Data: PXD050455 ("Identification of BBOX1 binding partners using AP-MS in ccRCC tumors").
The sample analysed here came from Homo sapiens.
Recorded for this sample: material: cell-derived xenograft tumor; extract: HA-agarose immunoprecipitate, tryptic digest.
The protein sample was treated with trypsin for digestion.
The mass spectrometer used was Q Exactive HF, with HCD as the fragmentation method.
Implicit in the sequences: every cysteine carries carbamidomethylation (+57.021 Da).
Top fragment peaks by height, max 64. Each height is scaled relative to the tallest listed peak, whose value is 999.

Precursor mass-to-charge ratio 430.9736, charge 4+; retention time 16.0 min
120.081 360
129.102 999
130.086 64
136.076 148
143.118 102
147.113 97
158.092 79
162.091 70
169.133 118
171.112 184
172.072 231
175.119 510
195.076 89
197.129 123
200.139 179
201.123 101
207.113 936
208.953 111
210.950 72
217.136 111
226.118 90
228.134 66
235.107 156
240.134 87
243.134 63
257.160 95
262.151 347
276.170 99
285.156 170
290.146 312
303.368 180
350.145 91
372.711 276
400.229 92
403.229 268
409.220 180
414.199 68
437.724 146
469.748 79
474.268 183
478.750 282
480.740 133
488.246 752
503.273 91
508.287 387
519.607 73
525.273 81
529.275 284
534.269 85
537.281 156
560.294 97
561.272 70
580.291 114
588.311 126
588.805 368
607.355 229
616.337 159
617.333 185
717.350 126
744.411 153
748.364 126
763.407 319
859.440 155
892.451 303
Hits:
1. MQM[Oxidation]LKLDKENAIDR - 0.40
2. M[Oxidation]QMLKLDKENAIDR - 0.30
3. M[Oxidation]QMLKLDKENALDR - 0.30
Observed mass: 1719.865 Da
Annotation, taking the likeliest candidate:
120.081 360 n/a
129.102 999 n/a
130.086 64 n/a
136.076 148 n/a
143.118 102 n/a
147.113 97 n/a
158.092 79 y1-NH3
162.091 70 n/a
169.133 118 n/a
171.112 184 n/a
172.072 231 n/a
175.119 510 y1
195.076 89 n/a
197.129 123 n/a
200.139 179 n/a
201.123 101 n/a
207.113 936 n/a
208.953 111 n/a
210.950 72 n/a
217.136 111 n/a
226.118 90 n/a
228.134 66 n/a
235.107 156 n/a
240.134 87 n/a
243.134 63 n/a
257.160 95 n/a
262.151 347 n/a
276.170 99 n/a
285.156 170 n/a
290.146 312 y2
303.368 180 n/a
350.145 91 n/a
372.711 276 n/a
400.229 92 n/a
403.229 268 y3
409.220 180 n/a
414.199 68 n/a
437.724 146 n/a
469.748 79 n/a
474.268 183 y4
478.750 282 n/a
480.740 133 y8 2+
488.246 752 n/a
503.273 91 n/a
508.287 387 n/a
519.607 73 n/a
525.273 81 n/a
529.275 284 n/a
534.269 85 n/a
537.281 156 y9 2+
560.294 97 n/a
561.272 70 n/a
580.291 114 n/a
588.311 126 y5
588.805 368 n/a
607.355 229 n/a
616.337 159 n/a
617.333 185 n/a
717.350 126 y6
744.411 153 n/a
748.364 126 n/a
763.407 319 n/a
859.440 155 n/a
892.451 303 n/a